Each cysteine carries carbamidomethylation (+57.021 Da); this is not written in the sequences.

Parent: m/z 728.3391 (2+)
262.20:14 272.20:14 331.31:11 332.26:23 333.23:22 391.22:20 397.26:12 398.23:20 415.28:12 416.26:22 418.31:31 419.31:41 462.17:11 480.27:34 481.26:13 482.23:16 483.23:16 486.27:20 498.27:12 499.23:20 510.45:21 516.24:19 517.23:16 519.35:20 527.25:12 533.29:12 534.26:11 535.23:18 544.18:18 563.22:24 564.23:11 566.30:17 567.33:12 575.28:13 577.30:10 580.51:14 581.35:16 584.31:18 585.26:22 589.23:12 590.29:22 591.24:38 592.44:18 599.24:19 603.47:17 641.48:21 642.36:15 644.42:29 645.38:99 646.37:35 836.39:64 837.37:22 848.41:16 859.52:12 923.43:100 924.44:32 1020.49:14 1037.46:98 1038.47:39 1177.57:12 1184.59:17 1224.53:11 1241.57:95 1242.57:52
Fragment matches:
| m/z | ion |
|---|---|
| 262.20 | y(2)+ |
| 333.23 | y(3)+ |
| 480.27 | y(4)+ |
| 836.39 | y(7)+ |
| 923.43 | y(8)+ |
| 1037.46 | y(9)+ |
| 519.35 | y(9)++ |
| 1184.59 | y(10)+ |
| 1241.57 | y(11)+ |
| 272.20 | b(3)+ |
| 419.31 | b(4)+ |
| 533.29 | b(5)+ |
| 848.41 | b(8)+ |
| 590.29 | y(5)-H2O+ |
| 591.24 | y(5)-NH3+ |
| 1020.49 | y(9)-NH3+ |
| 1224.53 | y(11)-NH3+ |
| 516.24 | b(5)-NH3+ |
| 1177.57 | b(11)-NH3+ |
| 391.22 | a(4)+ |
| 462.17 | y(4)-H2O+ or y(8)++ |
| 481.26 | y(4)+ iso1 |
| 592.44 | y(5)-NH3+ iso1 |
| 837.37 | y(7)+ iso1 |
| 924.44 | y(8)+ iso1 |
| 1038.47 | y(9)+ iso1 |
| 1242.57 | y(11)+ iso1 |
Hits:
1) TLGFNSLDQM[Oxidation]ADK, probability 0.99
PTMs: oxidation on M10 | Elemental formula: C61H98N16O23S | Calculated mass: 1454.6711 Da | Precursor error: -5.1 ppm | Bonds covered: 9 of 12 | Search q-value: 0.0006 | From protein: Glycine dehydrogenase (decarboxylating) (gcvP, Q6MPZ6) | Observed mass: 1454.664 Da | Residues whose order the peaks leave open: T1-L2, L7-D8, D12-K13

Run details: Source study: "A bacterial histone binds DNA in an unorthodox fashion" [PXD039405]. The proteins had been digested by trypsin. MS2 fragmentation method: CID. Fragments were measured at unit resolution, so match them within 0.5 m/z.